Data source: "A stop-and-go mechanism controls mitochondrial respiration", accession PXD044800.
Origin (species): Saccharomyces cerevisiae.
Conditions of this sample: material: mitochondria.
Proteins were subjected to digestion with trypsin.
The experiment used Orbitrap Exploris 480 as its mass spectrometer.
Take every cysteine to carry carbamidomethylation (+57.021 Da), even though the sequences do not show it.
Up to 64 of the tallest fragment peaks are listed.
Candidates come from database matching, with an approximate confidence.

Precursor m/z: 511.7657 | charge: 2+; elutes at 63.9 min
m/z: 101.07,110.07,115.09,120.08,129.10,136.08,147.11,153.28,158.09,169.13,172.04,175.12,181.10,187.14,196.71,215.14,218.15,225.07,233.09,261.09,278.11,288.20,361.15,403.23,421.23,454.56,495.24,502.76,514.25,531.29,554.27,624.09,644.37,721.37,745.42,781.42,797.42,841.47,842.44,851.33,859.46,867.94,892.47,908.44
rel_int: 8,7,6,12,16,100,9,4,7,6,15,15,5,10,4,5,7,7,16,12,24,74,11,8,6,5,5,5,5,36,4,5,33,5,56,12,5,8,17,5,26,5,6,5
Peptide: YNTIQDIR - confident, 99%
Mods: none | Elemental formula: C44H71N13O15 | Theoretical neutral mass: 1021.5193 Da | Error: -2.4 ppm | Backbone bonds with an ion: 7 of 7 | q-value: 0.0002 | Observed mass: 1021.517 Da | Residues whose order the peaks leave open: none
Explained peaks: y1 = 175.12; y2 = 288.20; y3 = 403.23; y4 = 531.29; y5 = 644.37; y6 = 745.42; y7 = 859.46; b2 = 278.11; y1-NH3 = 158.09; y7-NH3 = 842.44; y7-H2O++ = 421.23; b2-NH3 = 261.09; b3-H2O = 361.15; p-H2O++ = 502.76; internal-TI-CO = 187.14; internal-TI = 215.14; imm Q = 101.07; imm Y = 136.08